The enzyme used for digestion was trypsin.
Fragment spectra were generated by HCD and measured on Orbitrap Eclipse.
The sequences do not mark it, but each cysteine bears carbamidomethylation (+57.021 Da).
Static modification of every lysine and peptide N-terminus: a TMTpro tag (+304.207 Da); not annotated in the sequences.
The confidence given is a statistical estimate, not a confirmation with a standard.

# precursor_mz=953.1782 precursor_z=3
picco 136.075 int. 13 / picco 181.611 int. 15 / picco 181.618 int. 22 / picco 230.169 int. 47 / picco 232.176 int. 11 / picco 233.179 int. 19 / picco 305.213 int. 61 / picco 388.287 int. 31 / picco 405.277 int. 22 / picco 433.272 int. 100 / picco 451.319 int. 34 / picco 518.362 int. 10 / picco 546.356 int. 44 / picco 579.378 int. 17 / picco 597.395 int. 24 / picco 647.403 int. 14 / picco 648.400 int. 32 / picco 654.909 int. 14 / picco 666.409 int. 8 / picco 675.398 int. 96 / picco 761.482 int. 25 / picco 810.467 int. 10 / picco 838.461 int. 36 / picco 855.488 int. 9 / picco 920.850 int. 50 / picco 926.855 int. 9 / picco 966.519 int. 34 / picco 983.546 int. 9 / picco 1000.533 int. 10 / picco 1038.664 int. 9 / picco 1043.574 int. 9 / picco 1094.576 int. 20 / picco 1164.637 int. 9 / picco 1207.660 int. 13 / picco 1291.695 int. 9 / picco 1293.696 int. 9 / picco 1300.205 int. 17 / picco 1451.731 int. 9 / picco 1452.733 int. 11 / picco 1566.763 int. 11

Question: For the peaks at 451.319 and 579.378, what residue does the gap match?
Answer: Gap: 128.059 | Match: glutamine (Q) | Residue mass: 128.059

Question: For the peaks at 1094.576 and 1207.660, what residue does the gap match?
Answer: The difference is 113.084, which corresponds to leucine or isoleucine (L/I), residue mass 113.084.

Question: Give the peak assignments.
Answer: 451.32 y1 +K, 579.38 y2 +Q, 433.27 b1 +Q, 546.36 b2 +L, 675.40 b3 +E, 838.46 b4 +Y, 966.52 b5 +Q, 1094.58 b6 +Q, 1207.66 b7 +L, 1451.73 b9 +ED, 1566.76 b10 +D, 648.40 y3-H3PO4, 761.48 y4-H3PO4, 597.40 y5-H3PO4^2, 654.91 y6-H3PO4^2, 405.28 a1, 518.36 a2, 647.40 a3, 810.47 a4, 136.08 immonium Y, 305.21 intact tag, 1452.73 b9+i

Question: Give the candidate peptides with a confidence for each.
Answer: QLEYQQLEDDKLS(ph)QK (almost certain, 99%)

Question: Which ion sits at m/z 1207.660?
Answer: You are looking at b7 at m/z 1207.660, which corresponds to the first 7 residues (QLEYQQL), charge 1+.

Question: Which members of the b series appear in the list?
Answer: b1, b2, b3, b4, b5, b6, b7, b9 and b10.

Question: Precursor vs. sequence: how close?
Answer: m/z calculated: 953.1770. Resulting error: +1.3 ppm.